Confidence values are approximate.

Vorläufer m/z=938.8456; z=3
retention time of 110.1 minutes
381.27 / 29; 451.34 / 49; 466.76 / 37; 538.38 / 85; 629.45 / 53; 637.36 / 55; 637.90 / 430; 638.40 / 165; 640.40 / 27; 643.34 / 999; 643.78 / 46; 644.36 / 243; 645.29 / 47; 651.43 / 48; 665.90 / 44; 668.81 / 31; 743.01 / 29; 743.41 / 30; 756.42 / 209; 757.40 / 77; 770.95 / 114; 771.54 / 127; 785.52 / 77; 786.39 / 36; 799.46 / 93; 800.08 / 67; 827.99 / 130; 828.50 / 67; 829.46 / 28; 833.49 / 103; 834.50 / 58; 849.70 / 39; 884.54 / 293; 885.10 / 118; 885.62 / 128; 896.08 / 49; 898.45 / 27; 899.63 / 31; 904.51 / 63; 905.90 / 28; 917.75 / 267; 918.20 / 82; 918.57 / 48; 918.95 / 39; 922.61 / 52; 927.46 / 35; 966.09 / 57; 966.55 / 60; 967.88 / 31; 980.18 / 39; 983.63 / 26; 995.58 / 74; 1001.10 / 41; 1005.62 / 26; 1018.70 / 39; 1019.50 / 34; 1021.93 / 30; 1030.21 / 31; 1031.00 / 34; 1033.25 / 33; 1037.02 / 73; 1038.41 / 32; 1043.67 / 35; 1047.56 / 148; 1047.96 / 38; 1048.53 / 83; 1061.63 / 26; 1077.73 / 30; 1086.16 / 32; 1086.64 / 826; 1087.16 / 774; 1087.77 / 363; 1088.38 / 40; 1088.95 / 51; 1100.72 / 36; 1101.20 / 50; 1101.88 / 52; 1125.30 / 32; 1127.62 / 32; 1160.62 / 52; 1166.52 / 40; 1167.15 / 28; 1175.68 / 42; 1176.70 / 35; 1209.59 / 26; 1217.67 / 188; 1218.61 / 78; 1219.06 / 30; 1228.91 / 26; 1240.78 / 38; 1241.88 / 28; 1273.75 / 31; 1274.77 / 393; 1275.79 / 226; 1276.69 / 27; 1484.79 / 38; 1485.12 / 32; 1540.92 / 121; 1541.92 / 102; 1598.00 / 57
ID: (tmtpro)-QETAVVENVPILGLYQIPAEGGGR
Chance of being right: 0.90
Also possible: n/a
Modifications: a TMTpro tag on the N-terminus
Molecular formula: C119[13C]7H205N31[15N]2O39
Share of listed intensity explained: 50%
Backbone bonds with an ion: 11 of 23
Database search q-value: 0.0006
Protein: Membrane-bound transcription factor site-1 protease (MBTPS1, G7NPE6)
Residues: 819-842
Protein's organism: Macaca mulatta
Neutral mass: 2813.515 Da
Order taken from the database: Q1-V5, V6-E7, P10-I11, P18-R24
Explained peaks: 637.90 b9++, 643.34 y7, 665.90 y13++, 756.42 y8, 757.40 y8 iso1, 770.95 y15++, 799.46 b12++, 827.99 b13++, 833.49 b5, 834.50 b5 iso1, 884.54 y9, 966.09 b15++, 1047.56 y10, 1061.63 b7, 1086.64 b17++, 1160.62 y11, 1175.68 b8, 1176.70 b8 iso1, 1217.67 y12, 1218.61 y12 iso1, 1274.77 b9, 1275.79 b9 iso1, 1484.79 b11, 1540.92 y15, 1541.92 y15 iso1, 1598.00 b12

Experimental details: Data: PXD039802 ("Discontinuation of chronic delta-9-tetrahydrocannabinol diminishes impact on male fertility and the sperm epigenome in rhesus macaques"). Derived from Macaca mulatta. Sample conditions: run type: fraction series; material: seminal fluid; mixed conditions: pre-THC, moderate THC, heavy THC and post-discontinuation samples plus pooled reference. The protein sample was treated with trypsin for digestion. Mass spectrometer used: Orbitrap Fusion. Fragment tolerance: 0.5 m/z.